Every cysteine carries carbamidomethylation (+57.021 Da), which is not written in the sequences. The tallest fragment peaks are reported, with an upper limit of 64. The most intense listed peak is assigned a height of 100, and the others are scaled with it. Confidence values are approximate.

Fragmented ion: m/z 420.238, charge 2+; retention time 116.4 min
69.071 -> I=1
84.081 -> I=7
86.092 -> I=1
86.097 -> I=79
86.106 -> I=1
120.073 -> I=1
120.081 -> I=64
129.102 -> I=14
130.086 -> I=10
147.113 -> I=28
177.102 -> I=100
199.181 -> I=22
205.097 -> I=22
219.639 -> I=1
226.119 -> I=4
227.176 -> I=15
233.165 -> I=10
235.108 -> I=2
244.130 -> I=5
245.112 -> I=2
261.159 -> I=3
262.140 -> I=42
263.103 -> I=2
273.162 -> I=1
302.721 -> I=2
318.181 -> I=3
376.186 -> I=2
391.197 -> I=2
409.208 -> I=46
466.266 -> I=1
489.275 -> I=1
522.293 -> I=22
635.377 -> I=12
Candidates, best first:
- GFLLFDK [about even]
- GFIIFDK [about even]
The sequence fits with Ile and with Leu.
Annotated peaks for the first candidate: 177.102 (a(2)), 86.097 (L/I immonium), 120.081 (F immonium), 409.208 (y(3)), 262.140 (y(2)), 147.113 (y(1)), 205.097 (b(2)), 199.181 (int. LL-CO), 522.293 (y(4)), 227.176 (int. LL), 129.102 (y(1)-H2O), 635.377 (y(5)), 130.086 (y(1)-NH3), 233.165 (int. FL-CO), 84.081 (K-NH3 immonium), 244.130 (y(2)-H2O), 261.159 (int. FL), 318.181 (b(3)), 263.103 (int. FD), 376.186 (int. LFD), 391.197 (y(3)-H2O), 245.112 (y(2)-NH3), 235.108 (int. FD-CO)

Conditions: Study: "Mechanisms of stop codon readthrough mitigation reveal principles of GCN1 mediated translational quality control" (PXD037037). The study's record names Caenorhabditis elegans and Homo sapiens. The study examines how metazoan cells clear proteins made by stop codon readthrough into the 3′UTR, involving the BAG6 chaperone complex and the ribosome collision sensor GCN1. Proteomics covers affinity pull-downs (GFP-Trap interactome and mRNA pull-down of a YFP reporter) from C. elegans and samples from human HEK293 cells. The digest was prepared with trypsin. Instrument: Q Exactive HF; fragmentation: HCD.